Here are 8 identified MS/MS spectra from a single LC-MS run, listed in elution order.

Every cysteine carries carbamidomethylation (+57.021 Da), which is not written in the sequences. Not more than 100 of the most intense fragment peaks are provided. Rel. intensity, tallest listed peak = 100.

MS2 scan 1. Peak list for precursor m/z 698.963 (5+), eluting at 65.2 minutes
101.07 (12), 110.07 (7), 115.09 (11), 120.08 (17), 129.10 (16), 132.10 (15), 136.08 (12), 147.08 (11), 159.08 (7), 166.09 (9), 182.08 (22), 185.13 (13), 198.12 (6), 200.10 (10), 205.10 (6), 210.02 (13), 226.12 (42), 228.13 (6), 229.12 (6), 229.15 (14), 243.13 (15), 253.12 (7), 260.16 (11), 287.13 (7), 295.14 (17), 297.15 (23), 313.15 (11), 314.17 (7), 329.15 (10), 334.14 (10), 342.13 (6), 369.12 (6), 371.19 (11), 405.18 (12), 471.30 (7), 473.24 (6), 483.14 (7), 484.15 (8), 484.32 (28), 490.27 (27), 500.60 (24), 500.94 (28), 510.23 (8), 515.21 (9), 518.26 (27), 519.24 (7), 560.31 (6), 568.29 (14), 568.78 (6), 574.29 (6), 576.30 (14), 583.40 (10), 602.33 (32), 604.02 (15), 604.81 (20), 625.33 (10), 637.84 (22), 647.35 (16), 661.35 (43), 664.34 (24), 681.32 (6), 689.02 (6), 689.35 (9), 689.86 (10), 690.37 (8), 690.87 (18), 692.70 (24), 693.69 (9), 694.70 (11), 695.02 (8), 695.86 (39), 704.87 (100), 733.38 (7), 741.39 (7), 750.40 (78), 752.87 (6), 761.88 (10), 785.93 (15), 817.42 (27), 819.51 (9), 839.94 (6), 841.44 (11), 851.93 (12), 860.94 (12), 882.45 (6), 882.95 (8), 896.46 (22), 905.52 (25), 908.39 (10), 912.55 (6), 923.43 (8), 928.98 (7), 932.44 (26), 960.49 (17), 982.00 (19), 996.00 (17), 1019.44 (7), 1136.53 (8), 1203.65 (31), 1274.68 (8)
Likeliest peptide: GRRVASGPSPGEGISPQSAQAPQAPGDN[Deamidated]HVVPVLR selected as M+1, high, 90%
Calculated monoisotopic mass: 3488.7873 Da
Source protein: Major vault protein (MVP, Q14764)
Species: Homo sapiens
Observed mass: 3489.779 Da (M+1 peak)
Stretches of unproven order: G1-E12, P16-Q17, P22-Q23, P25-N28, H29-V30, P32-R35
Peak annotations: 101.07 [Q immonium], 110.07 [H immonium], 159.08 [AS internal], 198.12 [PQ-CO internal], 200.10 [AQ internal], 226.12 [PQ internal], 287.13 [QSA internal], 295.14 [SPQ-H2O internal], 297.15 [QAP internal], 313.15 [SPQ internal], 484.32 [y4+], 500.60 [y14+++], 500.94 [y14+++ 13C], 574.29 [b18+++], 576.30 [b12++], 583.40 [y5+], 602.33 [y11++], 604.81 [b13++], 637.84 [y12++], 661.35 [b14++], 664.34 [b21+++], 694.70 [y20+++], 695.86 [b15-H2O++], 704.87 [b15++], 741.39 [y14-H2O++], 750.40 [y14++], 785.93 [y15++], 817.42 [b17++], 819.51 [y7+], 841.44 [y16-NH3++], 851.93 [b18-H2O++], 860.94 [b18++], 896.46 [b19++], 928.98 [y18++], 960.49 [b20++], 996.00 [b21++], 1203.65 [y11+], 1274.68 [y12+]

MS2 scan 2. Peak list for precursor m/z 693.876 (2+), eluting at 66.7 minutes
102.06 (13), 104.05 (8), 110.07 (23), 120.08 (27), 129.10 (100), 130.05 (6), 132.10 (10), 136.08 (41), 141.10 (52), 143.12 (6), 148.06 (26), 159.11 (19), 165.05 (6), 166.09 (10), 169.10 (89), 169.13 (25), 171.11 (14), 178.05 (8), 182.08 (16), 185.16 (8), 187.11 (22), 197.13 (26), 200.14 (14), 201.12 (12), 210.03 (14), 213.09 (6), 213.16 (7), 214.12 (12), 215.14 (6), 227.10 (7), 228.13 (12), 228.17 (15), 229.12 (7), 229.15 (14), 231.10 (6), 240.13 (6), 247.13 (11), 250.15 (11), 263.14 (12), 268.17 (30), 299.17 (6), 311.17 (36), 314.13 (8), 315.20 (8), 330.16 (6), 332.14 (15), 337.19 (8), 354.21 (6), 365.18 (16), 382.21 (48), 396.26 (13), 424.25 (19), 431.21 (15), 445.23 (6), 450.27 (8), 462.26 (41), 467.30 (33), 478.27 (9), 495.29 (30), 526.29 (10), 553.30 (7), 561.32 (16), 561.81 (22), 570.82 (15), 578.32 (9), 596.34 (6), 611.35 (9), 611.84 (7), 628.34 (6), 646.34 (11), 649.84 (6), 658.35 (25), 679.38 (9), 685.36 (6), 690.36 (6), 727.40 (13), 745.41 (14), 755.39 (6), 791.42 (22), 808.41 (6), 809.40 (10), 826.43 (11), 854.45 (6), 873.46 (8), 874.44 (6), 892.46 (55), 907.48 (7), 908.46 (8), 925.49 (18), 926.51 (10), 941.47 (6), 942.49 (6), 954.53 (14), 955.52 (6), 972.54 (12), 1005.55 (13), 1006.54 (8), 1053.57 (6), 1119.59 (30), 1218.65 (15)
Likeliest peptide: APVNITTEVKSVE, very high, 99%
Calculated monoisotopic mass: 1385.7402 Da
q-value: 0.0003
Source protein: Elongation factor 1-alpha 2 (EEF1A2, Q05639)
Species: Homo sapiens
Observed mass: 1385.737 Da
Stretches of unproven order: K10-S11
Peak annotations: 102.06 [E immonium], 130.05 [y1-H2O+], 141.10 [a2+], 148.06 [y1+], 159.11 [SV-CO internal], 169.10 [b2+], 169.13 [PV-CO internal], 187.11 [SV internal], 197.13 [PV internal], 200.14 [NI-CO internal], 213.09 [TE-H2O internal], 214.12 [VN internal], 215.14 [IT internal], 228.13 [NI internal], 228.17 [VK internal], 229.12 [y2-H2O+], 231.10 [TE internal], 247.13 [y2+], 250.15 [b3-H2O+], 268.17 [b3+], 311.17 [PVN internal], 314.13 [TTE-H2O internal], 315.20 [VKS internal], 330.16 [TEV internal], 332.14 [TTE internal], 354.21 [a4+], 365.18 [b4-NH3+], 382.21 [b4+], 424.25 [PVNI internal], 431.21 [TTEV internal], 445.23 [y4-NH3+], 462.26 [y4+], 467.30 [a5+], 478.27 [b5-NH3+], 495.29 [b5+], 561.32 [y5+], 561.81 [b11-H2O++], 570.82 [b11++], 578.32 [b6-H2O+], 596.34 [b6+], 611.35 [b12-H2O++], 611.84 [b12-NH3++], 649.84 [y12-NH3++], 658.35 [y12++], 679.38 [b7-H2O+], 685.36 [precursor-NH3++], 690.36 [y6+], 791.42 [y7+], 808.41 [b8-H2O+], 809.40 [b8-NH3+], 826.43 [b8+], 874.44 [y8-H2O+], 892.46 [y8+], 907.48 [b9-H2O+], 908.46 [b9-NH3+], 925.49 [b9+], 1005.55 [y9+], 1119.59 [y10+], 1218.65 [y11+]

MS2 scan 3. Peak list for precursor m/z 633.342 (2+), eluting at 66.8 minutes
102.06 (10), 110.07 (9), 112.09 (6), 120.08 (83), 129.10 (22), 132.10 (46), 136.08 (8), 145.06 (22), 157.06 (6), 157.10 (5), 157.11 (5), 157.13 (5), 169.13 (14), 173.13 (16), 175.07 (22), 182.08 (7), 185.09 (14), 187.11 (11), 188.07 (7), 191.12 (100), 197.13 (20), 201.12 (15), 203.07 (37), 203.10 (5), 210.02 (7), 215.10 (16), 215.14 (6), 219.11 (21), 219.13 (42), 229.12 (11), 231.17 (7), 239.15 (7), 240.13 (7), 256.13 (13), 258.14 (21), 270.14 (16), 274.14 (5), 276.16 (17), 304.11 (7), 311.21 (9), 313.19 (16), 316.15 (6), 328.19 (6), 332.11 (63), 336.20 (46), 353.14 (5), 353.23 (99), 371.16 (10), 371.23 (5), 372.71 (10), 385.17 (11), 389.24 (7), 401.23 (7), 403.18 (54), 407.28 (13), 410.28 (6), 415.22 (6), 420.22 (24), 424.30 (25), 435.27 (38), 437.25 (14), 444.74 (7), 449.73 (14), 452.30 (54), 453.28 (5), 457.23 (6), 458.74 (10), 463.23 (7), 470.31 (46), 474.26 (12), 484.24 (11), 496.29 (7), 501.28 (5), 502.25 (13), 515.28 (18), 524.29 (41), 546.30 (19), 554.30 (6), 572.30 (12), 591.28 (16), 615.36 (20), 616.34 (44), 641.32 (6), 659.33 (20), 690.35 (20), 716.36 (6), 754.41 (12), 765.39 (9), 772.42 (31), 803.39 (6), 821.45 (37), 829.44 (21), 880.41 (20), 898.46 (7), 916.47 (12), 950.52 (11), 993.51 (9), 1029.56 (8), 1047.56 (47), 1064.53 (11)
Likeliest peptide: AFPSKTSASIGSL, very high, 99%
Calculated monoisotopic mass: 1264.6663 Da
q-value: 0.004
Source protein: Myelin proteolipid protein (PLP1, P60201)
Species: Homo sapiens
Observed mass: 1264.669 Da
Stretches of unproven order: A1-F2, S4-S9
Peak annotations: 120.08 [F immonium], 132.10 [y1+], 191.12 [a2+], 201.12 [y2-H2O+], 219.11 [b2+], 219.13 [y2+], 258.14 [y3-H2O+], 276.16 [y3+], 313.19 [PSK internal], 371.23 [y4-H2O+], 389.24 [y4+], 524.29 [b11++], 572.30 [PSKTSA internal], 950.52 [y10+], 1029.56 [y11-H2O+], 1047.56 [b11+]

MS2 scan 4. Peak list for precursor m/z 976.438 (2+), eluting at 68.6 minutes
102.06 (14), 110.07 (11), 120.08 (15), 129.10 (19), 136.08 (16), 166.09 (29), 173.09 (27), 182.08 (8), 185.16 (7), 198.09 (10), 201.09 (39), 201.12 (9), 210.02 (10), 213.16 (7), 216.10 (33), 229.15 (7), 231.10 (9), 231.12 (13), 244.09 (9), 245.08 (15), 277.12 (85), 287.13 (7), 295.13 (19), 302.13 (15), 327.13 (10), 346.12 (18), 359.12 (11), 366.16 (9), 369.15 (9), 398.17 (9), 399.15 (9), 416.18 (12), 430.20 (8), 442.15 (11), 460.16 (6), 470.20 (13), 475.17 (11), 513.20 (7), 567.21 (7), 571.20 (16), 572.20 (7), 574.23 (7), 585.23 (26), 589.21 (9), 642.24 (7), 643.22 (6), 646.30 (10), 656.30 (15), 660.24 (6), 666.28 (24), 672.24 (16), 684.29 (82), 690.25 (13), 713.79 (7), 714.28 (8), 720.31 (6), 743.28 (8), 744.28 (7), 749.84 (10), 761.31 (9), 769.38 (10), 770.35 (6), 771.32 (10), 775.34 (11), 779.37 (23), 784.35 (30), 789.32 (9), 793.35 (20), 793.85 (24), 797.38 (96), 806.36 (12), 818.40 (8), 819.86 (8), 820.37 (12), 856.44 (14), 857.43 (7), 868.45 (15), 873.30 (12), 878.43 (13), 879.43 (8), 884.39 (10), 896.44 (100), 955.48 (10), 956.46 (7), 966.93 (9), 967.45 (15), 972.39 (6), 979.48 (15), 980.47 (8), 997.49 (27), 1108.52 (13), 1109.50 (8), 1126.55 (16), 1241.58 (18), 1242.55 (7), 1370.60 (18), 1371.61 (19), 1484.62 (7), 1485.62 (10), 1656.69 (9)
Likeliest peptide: GSSHTDVIVTEDENTAEF selected as M+1, high, 90%
Calculated monoisotopic mass: 1949.8490 Da
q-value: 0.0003
Source protein: Delta-1-pyrroline-5-carboxylate synthase (ALDH18A1, P54886)
Species: Homo sapiens
Observed mass: 1950.861 Da (M+1 peak)
Stretches of unproven order: G1-H4, E11-E13, N14-T15
Peak annotations: 102.06 [E immonium], 110.07 [H immonium], 120.08 [F immonium], 166.09 [y1+], 173.09 [TA internal], 185.16 [VI-CO internal], 198.09 [NT-H2O internal], 201.09 [AE internal], 201.12 [VT internal], 213.16 [VI internal], 216.10 [NT internal], 231.10 [TE internal], 244.09 [EN internal], 245.08 [ED internal], 277.12 [y2-H2O+], 287.13 [NTA internal], 295.13 [y2+], 302.13 [TAE internal], 346.12 [TED internal], 359.12 [DEN internal], 366.16 [y3+], 369.15 [b4+], 416.18 [ENTA internal], 460.16 [DENT internal], 470.20 [b5+], 475.17 [TEDE internal], 567.21 [b6-H2O+], 585.23 [b6+], 656.30 [a7+], 666.28 [b7-H2O+], 684.29 [b7+], 779.37 [b8-H2O+], 784.35 [b15-H2O++], 793.35 [b15++], 793.85 [b15++ 13C], 797.38 [b8+], 819.86 [b16-H2O++], 868.45 [a9+], 878.43 [b9-H2O+], 884.39 [b17-H2O++], 896.44 [b9+], 966.93 [precursor-H2O++], 979.48 [b10-H2O+], 997.49 [b10+], 1108.52 [b11-H2O+], 1370.60 [b13+], 1371.61 [b13+ 13C]

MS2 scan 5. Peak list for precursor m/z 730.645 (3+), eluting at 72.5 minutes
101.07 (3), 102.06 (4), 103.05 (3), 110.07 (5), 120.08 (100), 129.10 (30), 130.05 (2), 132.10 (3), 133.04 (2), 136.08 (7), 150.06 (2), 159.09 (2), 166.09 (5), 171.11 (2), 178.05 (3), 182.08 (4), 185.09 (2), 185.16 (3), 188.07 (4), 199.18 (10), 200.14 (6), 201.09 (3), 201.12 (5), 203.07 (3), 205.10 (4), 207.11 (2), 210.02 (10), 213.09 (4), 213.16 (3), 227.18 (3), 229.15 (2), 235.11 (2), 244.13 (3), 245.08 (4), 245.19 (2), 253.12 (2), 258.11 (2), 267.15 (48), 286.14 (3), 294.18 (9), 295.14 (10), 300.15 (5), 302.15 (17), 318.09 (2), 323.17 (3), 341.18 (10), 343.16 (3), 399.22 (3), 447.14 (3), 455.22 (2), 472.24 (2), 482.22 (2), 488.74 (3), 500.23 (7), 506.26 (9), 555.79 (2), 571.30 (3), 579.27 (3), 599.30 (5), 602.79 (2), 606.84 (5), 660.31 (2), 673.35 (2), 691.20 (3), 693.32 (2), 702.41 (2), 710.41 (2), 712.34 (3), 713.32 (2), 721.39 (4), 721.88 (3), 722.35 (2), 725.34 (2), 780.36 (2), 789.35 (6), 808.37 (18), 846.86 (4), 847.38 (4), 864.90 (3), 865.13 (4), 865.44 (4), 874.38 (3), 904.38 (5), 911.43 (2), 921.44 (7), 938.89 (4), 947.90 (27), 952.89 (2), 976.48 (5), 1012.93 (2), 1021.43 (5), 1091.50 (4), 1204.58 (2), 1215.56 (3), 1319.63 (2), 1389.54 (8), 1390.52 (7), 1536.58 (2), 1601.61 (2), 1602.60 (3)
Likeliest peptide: FFSDDEEDLDERGQPDKF selected as M+1, very high, 99%
Calculated monoisotopic mass: 2187.9233 Da
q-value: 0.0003
Source protein: Protein LRATD1 (LRATD1, Q96KN4)
Species: Homo sapiens
Observed mass: 2188.913 Da (M+1 peak)
Stretches of unproven order: E11-Q14, P15-D16
Peak annotations: 101.07 [Q immonium], 102.06 [E immonium], 120.08 [F immonium], 166.09 [y1+], 185.09 [PD-CO internal], 203.07 [SD internal], 207.11 [FS-CO internal], 213.09 [PD internal], 235.11 [FS internal], 244.13 [DK internal], 245.08 [DE internal], 267.15 [a2+], 294.18 [y2+], 295.14 [b2+], 318.09 [SDD internal], 341.18 [PDK internal], 488.74 [y8++], 506.26 [y4+], 602.79 [y10++], 660.31 [y11++], 780.36 [y13-H2O++], 789.35 [y13++], 846.86 [y14++], 904.38 [y15++], 938.89 [y16-H2O++], 947.90 [y16++], 976.48 [y8+], 1012.93 [y17-NH3++], 1021.43 [y17++], 1091.50 [y9+], 1204.58 [y10+], 1319.63 [y11+]

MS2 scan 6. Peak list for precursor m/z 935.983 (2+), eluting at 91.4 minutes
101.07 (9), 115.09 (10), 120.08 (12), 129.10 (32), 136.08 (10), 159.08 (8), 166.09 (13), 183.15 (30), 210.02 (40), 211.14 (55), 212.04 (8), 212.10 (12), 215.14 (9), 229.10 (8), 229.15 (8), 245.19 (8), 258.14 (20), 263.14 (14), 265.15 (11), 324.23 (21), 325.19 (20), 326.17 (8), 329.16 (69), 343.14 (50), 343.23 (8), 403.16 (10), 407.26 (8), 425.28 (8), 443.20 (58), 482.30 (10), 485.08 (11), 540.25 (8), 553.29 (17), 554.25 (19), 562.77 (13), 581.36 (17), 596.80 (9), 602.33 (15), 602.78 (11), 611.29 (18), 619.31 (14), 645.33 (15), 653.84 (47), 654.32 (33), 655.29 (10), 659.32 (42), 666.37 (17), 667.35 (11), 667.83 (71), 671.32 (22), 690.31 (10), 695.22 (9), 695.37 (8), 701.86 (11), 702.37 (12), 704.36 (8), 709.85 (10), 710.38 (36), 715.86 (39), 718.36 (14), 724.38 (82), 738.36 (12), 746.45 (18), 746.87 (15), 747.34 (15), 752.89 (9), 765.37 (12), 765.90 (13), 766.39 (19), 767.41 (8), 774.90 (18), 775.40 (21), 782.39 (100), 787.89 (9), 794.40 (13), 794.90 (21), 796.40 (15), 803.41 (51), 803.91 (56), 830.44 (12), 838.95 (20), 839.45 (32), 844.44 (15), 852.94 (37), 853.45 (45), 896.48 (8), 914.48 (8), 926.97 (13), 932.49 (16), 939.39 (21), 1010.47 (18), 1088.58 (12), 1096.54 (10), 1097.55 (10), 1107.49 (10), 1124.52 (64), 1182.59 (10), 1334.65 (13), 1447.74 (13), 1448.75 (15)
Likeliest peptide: RGDNPNKPMNPLITGVF selected as M+1, very high, 99%
Calculated monoisotopic mass: 1868.9567 Da
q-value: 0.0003
Source protein: Tricarboxylate transport protein, mitochondrial (SLC25A1, P53007)
Species: Homo sapiens
Observed mass: 1869.951 Da (M+1 peak)
Stretches of unproven order: R1-D3, N6-K7, P8-M9
Peak annotations: 120.08 [F immonium], 159.08 [TG internal], 166.09 [y1+], 183.15 [PL-CO internal], 211.14 [PL internal], 212.10 [NP internal], 215.14 [IT internal], 229.10 [PM internal], 258.14 [TGV internal], 265.15 [y2+], 324.23 [PLI internal], 325.19 [NPL internal], 329.16 [b3+], 343.14 [PMN internal], 425.28 [PLIT internal], 443.20 [b4+], 482.30 [PLITG internal], 540.25 [b5+], 554.25 [b10-NH3++], 562.77 [b10++], 581.36 [PLITGV internal], 602.78 [b11-NH3++], 611.29 [b11++], 659.32 [b12-NH3++], 666.37 [PMNPLI internal], 667.83 [b12++], 715.86 [b13-NH3++], 724.38 [b13++], 746.45 [y7+], 765.37 [b7-NH3+], 765.90 [b14-H2O++], 766.39 [b14-NH3++], 774.90 [b14++], 775.40 [b14++ 13C], 782.39 [b7+], 794.40 [b15-H2O++], 794.90 [b15-NH3++], 803.41 [b15++], 803.91 [b15++ 13C], 844.44 [b16-NH3++], 852.94 [b16++], 853.45 [b16++ 13C], 926.97 [precursor-NH3++], 1010.47 [b9+], 1088.58 [y10+], 1096.54 [a10+], 1107.49 [b10-NH3+], 1124.52 [b10+], 1334.65 [b12+], 1447.74 [b13+], 1448.75 [b13+ 13C]

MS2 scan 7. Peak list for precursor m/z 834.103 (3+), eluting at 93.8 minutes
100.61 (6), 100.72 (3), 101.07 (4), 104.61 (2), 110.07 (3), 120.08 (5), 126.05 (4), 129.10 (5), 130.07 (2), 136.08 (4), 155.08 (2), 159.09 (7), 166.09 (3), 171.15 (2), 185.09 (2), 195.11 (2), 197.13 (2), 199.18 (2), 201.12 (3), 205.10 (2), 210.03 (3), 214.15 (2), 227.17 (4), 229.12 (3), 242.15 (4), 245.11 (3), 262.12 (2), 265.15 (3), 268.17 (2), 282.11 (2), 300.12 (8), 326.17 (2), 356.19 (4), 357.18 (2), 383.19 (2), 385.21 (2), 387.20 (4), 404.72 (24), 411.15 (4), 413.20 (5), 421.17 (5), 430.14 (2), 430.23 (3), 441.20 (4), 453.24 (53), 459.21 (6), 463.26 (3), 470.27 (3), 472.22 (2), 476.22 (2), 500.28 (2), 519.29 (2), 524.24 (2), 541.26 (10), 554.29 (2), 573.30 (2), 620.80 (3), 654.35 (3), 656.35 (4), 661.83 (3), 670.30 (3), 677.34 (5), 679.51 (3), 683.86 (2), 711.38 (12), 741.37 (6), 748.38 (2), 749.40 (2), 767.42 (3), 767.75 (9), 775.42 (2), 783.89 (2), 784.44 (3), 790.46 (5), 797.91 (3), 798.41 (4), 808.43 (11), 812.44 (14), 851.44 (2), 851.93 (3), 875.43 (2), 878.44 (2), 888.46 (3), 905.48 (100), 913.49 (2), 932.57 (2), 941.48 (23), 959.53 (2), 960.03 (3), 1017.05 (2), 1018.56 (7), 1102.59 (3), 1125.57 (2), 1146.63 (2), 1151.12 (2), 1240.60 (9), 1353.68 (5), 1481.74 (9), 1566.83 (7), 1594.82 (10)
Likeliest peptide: AREIWGVEPSDLQIPPPNIPRD selected as M+1, very high, 99%
Calculated monoisotopic mass: 2498.2918 Da
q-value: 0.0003
Source protein: Glycogen phosphorylase, brain form (PYGB, P11216)
Species: Homo sapiens
Observed mass: 2499.287 Da (M+1 peak)
Stretches of unproven order: A1-I4, G6-V7, P9-S10, P17-N18, P20-D22
Peak annotations: 101.07 [Q immonium], 159.09 [W immonium], 185.09 [PS internal], 195.11 [PP internal], 201.12 [VE-CO internal], 214.15 [LQ-CO internal], 229.12 [VE internal], 242.15 [LQ internal], 282.11 [PSD-H2O internal], 300.12 [PSD internal], 326.17 [VEP internal], 356.19 [y6++], 383.19 [GVEP internal], 387.20 [y3+], 404.72 [y7++], 413.20 [VEPS internal], 453.24 [y8++], 470.27 [b4+], 472.22 [WGVE internal], 500.28 [y4+], 519.29 [PPPNI internal], 541.26 [PSDLQ internal], 554.29 [b10-H2O++], 620.80 [b11++], 654.35 [PSDLQI internal], 656.35 [b5+], 677.34 [b12++], 711.38 [y6+], 741.37 [b13++], 784.44 [a7+], 797.91 [b14++], 798.41 [b14++ 13C], 808.43 [y7+], 812.44 [b7+], 888.46 [y8-NH3+], 905.48 [y8+], 913.49 [a8+], 941.48 [b8+], 1018.56 [y9+], 1125.57 [b10+], 1146.63 [y10+], 1240.60 [b11+], 1353.68 [b12+], 1481.74 [b13+], 1566.83 [a14+], 1594.82 [b14+]

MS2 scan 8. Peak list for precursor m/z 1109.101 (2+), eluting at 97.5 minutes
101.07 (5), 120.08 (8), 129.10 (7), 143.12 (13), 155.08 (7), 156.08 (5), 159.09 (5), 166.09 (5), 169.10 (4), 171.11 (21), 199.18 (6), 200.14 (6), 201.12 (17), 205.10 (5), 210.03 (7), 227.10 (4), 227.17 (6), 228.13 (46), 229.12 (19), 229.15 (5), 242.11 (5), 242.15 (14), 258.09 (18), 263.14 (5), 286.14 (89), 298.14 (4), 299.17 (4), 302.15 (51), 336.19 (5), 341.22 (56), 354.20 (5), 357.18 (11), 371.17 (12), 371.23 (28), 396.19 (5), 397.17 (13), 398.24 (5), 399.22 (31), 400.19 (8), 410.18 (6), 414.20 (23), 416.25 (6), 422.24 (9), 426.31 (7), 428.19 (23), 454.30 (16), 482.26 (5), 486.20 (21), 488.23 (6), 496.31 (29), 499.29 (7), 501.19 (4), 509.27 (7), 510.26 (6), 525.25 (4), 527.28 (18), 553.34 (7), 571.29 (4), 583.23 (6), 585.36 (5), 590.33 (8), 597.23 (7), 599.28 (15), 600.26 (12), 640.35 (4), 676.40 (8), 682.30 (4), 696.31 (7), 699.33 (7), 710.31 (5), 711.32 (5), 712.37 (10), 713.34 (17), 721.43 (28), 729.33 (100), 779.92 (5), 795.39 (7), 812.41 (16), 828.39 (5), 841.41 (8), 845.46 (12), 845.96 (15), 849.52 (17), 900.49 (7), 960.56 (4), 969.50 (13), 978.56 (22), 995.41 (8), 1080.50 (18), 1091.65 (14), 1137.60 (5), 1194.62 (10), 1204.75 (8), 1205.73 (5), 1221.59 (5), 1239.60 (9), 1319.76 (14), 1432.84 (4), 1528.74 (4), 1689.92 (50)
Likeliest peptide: GLDLQPCIDLIEKPAGPPGIL selected as M+1, very high, 99%
Calculated monoisotopic mass: 2215.1922 Da
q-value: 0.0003
Source protein: Myosin-9 (MYH9, P35579)
Species: Homo sapiens
Observed mass: 2216.187 Da (M+1 peak)
Stretches of unproven order: G1-L2, P6-C7, P14-A15, P17-L21
Peak annotations: 101.07 [Q immonium], 143.12 [a2+], 171.11 [b2+], 227.17 [y2-H2O+], 286.14 [b3+], 357.18 [DLQ internal], 371.17 [PCI internal], 371.23 [a4+], 399.22 [b4+], 486.20 [PCID internal], 496.31 [y5+], 499.29 [a5+], 509.27 [b5-H2O+], 510.26 [b5-NH3+], 527.28 [b5+], 553.34 [y6+], 599.28 [PCIDL internal], 712.37 [PCIDLI internal], 721.43 [y8+], 845.46 [y16++], 845.96 [y16++ 13C], 849.52 [y9+], 900.49 [b17-H2O++], 960.56 [y10-H2O+], 978.56 [y10+], 1091.65 [y11+], 1204.75 [y12+], 1319.76 [y13+], 1432.84 [y14+], 1689.92 [y16+]

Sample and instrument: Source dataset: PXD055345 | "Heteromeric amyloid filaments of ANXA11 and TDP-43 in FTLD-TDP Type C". Organism(s): Homo sapiens. Sample conditions: material: prefrontal cortex, sarkosyl-insoluble filament extract; clinical group: FTLD-TDP type C; extract: sarkosyl-insoluble, chymotrypsin digest; fraction: 1. Cleaved with chymotrypsin. Instrument and fragmentation method: Q Exactive Plus, HCD.